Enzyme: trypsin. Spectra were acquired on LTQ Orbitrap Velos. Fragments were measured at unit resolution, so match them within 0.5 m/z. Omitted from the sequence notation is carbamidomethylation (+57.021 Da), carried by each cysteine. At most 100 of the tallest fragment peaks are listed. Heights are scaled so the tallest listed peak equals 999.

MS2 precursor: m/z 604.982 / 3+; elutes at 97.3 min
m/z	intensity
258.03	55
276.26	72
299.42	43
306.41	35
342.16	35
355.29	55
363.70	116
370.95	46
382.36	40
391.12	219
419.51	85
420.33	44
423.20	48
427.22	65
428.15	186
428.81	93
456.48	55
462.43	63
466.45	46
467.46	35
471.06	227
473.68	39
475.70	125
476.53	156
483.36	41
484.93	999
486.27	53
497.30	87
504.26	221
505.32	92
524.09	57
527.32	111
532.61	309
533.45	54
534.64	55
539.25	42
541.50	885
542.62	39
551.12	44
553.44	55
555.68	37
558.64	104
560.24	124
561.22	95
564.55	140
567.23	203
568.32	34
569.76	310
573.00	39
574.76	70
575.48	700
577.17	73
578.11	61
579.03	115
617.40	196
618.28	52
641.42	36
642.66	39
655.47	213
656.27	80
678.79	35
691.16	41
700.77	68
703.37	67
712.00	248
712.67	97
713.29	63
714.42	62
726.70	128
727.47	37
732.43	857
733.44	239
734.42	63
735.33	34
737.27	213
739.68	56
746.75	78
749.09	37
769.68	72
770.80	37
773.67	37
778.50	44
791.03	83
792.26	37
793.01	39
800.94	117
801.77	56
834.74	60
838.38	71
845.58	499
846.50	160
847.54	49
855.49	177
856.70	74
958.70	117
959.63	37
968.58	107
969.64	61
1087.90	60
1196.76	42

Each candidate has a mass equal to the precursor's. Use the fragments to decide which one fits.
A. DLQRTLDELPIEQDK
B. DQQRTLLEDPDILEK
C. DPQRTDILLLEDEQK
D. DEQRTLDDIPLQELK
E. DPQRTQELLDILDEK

E fits best. Ion types: b and y; matched: 5 for A, 10 for B, 7 for C, 4 for D and 24 for E.

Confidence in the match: 0.99
Peak identities: b8²⁺ at 484.93, b9²⁺ at 541.50, y6 at 732.43, y7 at 845.58, b9-H2O²⁺ at 532.61, b12²⁺ at 712.00, y6 iso1 at 733.44, y8-H2O²⁺ at 471.06, y4 at 504.26, y3 at 391.12, b11²⁺ at 655.47, y12²⁺ at 737.27, y5 at 617.40, b7²⁺ at 428.15, b7 at 855.49, y7 iso1 at 846.50, y13²⁺ at 800.94, y8 at 958.70, b6²⁺ at 363.70, b8 at 968.58, y4 iso1 at 505.32, b4 at 497.30, y2 at 276.26, b8 iso1 at 969.64, y4-H2O at 486.27, y5 iso1 at 618.28, b10 at 1196.76, y8 iso1 at 959.63